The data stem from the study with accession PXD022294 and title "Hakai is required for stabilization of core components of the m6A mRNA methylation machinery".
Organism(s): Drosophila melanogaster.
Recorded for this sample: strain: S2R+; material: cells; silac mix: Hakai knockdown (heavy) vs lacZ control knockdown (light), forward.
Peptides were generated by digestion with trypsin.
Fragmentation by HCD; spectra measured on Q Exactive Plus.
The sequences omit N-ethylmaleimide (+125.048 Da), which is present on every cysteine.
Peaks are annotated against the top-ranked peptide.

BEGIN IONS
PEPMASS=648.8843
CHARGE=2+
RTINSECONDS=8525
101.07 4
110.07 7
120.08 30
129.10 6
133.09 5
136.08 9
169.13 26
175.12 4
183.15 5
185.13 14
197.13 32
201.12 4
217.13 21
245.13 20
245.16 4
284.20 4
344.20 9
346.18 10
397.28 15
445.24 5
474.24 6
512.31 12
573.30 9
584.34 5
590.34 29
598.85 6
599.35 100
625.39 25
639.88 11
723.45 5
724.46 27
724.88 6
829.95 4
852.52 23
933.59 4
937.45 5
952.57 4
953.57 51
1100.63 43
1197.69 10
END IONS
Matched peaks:
185.13 → y1
284.20 → y2
397.28 → y3
512.31 → y4
625.39 → y5
724.46 → y6
852.52 → y7
953.57 → y8
1100.63 → y9
1197.69 → y10
599.35 → y10 2+
197.13 → b2
344.20 → b3
445.24 → b4
573.30 → b5
590.34 → y10-H2O 2+
169.13 → a2
639.88 → p-H2O 2+
217.13 → int(PF-CO)
245.13 → int(PF)
346.18 → int(PFT)
474.24 → int(PFTQ)
101.07 → immonium Q
120.08 → immonium F
Call: VPFTQVLDLVR[+10.0083], very strong
PTMs: a heavy SILAC label on R11
Elemental formula: C54[13C]6H99N11[15N]4O16
Matched intensity: 87%
Bond coverage: 10 of 10
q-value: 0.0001
Protein: DNA primase large subunit (Prim2, Q9VPH2)
Position in protein: 198-208